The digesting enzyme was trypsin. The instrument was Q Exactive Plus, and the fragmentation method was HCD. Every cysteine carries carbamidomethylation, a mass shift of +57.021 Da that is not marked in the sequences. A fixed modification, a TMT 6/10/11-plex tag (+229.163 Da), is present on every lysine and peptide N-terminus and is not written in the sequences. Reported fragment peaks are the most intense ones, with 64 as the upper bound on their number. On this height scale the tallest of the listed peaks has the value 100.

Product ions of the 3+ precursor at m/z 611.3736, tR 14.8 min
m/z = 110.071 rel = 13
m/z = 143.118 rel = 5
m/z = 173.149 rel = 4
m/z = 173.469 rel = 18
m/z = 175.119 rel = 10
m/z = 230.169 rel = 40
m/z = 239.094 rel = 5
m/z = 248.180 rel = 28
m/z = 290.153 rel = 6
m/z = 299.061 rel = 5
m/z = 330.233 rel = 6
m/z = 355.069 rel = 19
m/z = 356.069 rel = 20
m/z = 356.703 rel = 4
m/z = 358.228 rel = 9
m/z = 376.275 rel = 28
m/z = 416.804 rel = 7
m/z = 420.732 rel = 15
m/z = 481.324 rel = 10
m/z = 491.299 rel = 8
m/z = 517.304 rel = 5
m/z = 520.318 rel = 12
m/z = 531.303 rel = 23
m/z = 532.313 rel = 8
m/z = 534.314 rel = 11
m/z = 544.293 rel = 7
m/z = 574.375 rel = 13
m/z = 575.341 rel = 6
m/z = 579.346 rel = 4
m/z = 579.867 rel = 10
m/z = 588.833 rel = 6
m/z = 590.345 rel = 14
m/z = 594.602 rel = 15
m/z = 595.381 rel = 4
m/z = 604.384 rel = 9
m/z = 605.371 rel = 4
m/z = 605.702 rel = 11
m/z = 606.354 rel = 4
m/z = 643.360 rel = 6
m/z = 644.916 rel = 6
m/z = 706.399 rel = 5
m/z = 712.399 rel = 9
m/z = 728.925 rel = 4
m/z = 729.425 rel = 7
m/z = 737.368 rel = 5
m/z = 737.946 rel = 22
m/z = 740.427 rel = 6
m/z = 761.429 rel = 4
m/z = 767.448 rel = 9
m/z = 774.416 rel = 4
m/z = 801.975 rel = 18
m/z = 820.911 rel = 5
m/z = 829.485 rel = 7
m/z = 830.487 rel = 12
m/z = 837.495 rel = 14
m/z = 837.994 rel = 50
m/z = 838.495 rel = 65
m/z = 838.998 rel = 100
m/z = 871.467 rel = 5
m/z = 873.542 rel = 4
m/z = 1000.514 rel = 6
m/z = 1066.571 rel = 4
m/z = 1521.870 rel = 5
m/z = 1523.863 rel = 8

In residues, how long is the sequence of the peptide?
It has 10 residues.

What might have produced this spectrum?
QGQ[+0.9840]VVEEVKK, 95%

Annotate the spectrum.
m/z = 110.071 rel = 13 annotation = n/a
m/z = 143.118 rel = 5 annotation = n/a
m/z = 173.149 rel = 4 annotation = n/a
m/z = 173.469 rel = 18 annotation = n/a
m/z = 175.119 rel = 10 annotation = n/a
m/z = 230.169 rel = 40 annotation = whole tag
m/z = 239.094 rel = 5 annotation = n/a
m/z = 248.180 rel = 28 annotation = n/a
m/z = 290.153 rel = 6 annotation = n/a
m/z = 299.061 rel = 5 annotation = n/a
m/z = 330.233 rel = 6 annotation = a1
m/z = 355.069 rel = 19 annotation = n/a
m/z = 356.069 rel = 20 annotation = n/a
m/z = 356.703 rel = 4 annotation = n/a
m/z = 358.228 rel = 9 annotation = b1
m/z = 376.275 rel = 28 annotation = y1
m/z = 416.804 rel = 7 annotation = y3^2
m/z = 420.732 rel = 15 annotation = n/a
m/z = 481.324 rel = 10 annotation = y4^2
m/z = 491.299 rel = 8 annotation = n/a
m/z = 517.304 rel = 5 annotation = n/a
m/z = 520.318 rel = 12 annotation = n/a
m/z = 531.303 rel = 23 annotation = n/a
m/z = 532.313 rel = 8 annotation = n/a
m/z = 534.314 rel = 11 annotation = n/a
m/z = 544.293 rel = 7 annotation = b3
m/z = 574.375 rel = 13 annotation = n/a
m/z = 575.341 rel = 6 annotation = n/a
m/z = 579.346 rel = 4 annotation = n/a
m/z = 579.867 rel = 10 annotation = n/a
m/z = 588.833 rel = 6 annotation = n/a
m/z = 590.345 rel = 14 annotation = n/a
m/z = 594.602 rel = 15 annotation = n/a
m/z = 595.381 rel = 4 annotation = y6^2
m/z = 604.384 rel = 9 annotation = n/a
m/z = 605.371 rel = 4 annotation = p-H2O^3
m/z = 605.702 rel = 11 annotation = p-NH3^3
m/z = 606.354 rel = 4 annotation = n/a
m/z = 643.360 rel = 6 annotation = b4
m/z = 644.916 rel = 6 annotation = y7^2
m/z = 706.399 rel = 5 annotation = n/a
m/z = 712.399 rel = 9 annotation = n/a
m/z = 728.925 rel = 4 annotation = b9^2
m/z = 729.425 rel = 7 annotation = n/a
m/z = 737.368 rel = 5 annotation = n/a
m/z = 737.946 rel = 22 annotation = y9^2
m/z = 740.427 rel = 6 annotation = n/a
m/z = 761.429 rel = 4 annotation = n/a
m/z = 767.448 rel = 9 annotation = n/a
m/z = 774.416 rel = 4 annotation = n/a
m/z = 801.975 rel = 18 annotation = n/a
m/z = 820.911 rel = 5 annotation = n/a
m/z = 829.485 rel = 7 annotation = n/a
m/z = 830.487 rel = 12 annotation = n/a
m/z = 837.495 rel = 14 annotation = n/a
m/z = 837.994 rel = 50 annotation = n/a
m/z = 838.495 rel = 65 annotation = n/a
m/z = 838.998 rel = 100 annotation = n/a
m/z = 871.467 rel = 5 annotation = b6
m/z = 873.542 rel = 4 annotation = n/a
m/z = 1000.514 rel = 6 annotation = b7
m/z = 1066.571 rel = 4 annotation = n/a
m/z = 1521.870 rel = 5 annotation = n/a
m/z = 1523.863 rel = 8 annotation = n/a